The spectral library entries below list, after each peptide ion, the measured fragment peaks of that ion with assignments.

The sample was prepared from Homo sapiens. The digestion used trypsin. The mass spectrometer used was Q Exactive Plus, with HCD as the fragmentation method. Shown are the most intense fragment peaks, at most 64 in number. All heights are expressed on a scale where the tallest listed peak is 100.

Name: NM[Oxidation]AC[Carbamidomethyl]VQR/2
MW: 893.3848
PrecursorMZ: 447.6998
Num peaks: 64
67.530 3
67.534 5
70.066 7
72.081 5 imm(V)
74.061 5
84.045 3 imm(Q-NH3)
84.081 15
86.097 7
87.056 21 a1
88.040 31
91.058 3
110.071 12
112.087 3 imm(R-NH3)
129.102 13
133.043 10 imm(C(cam))
143.117 7
147.113 7
149.023 12
153.066 6
170.092 37
175.119 36 y1
181.046 3
181.061 44
182.068 10
193.061 19
198.087 18 b2-CH4SO
235.071 13
245.058 12 b2-NH3
252.098 5
262.085 47 b2
269.125 12 b3-CH4SO
273.131 3 y4-NH3²⁺
286.151 9 y2-NH3
299.070 6
303.177 26 y2
307.143 5
322.152 3
333.122 5 b3
349.158 3
358.679 13
361.023 2
362.026 7
377.669 3
386.182 8
389.668 9
390.165 6
393.190 3
395.096 2
398.674 42
402.245 29 y3
407.187 32
415.701 9 parent-CH4SO²⁺
422.170 5
430.671 7
488.160 2
545.250 3 y4-NH3
562.276 70 y4
633.314 100 y5
635.311 7
643.298 3
726.327 5
731.534 3
767.411 2
790.326 8
Conf.: 0.99

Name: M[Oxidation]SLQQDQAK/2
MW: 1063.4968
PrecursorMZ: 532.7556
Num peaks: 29
74.061 7
84.045 6 imm(Q-NH3)
84.081 7 imm(K-NH3)
86.097 29 imm(L/I)
97.731 8
101.071 10 imm(Q)
112.051 6
118.311 6
129.102 24 y1-H2O
130.086 6 y1-NH3
136.075 6
147.112 21 y1
158.092 6
175.119 38
207.079 10 a2
218.149 8 y2
235.075 9 b2
320.165 6 a3
338.181 100
348.157 6 b3
407.202 43 y7-NH3²⁺
461.236 10 y4
489.207 8
589.295 9 y5
700.324 16 y6-NH3
717.347 19 y6
726.743 7
731.153 11
830.430 10 y7
Conf.: 0.99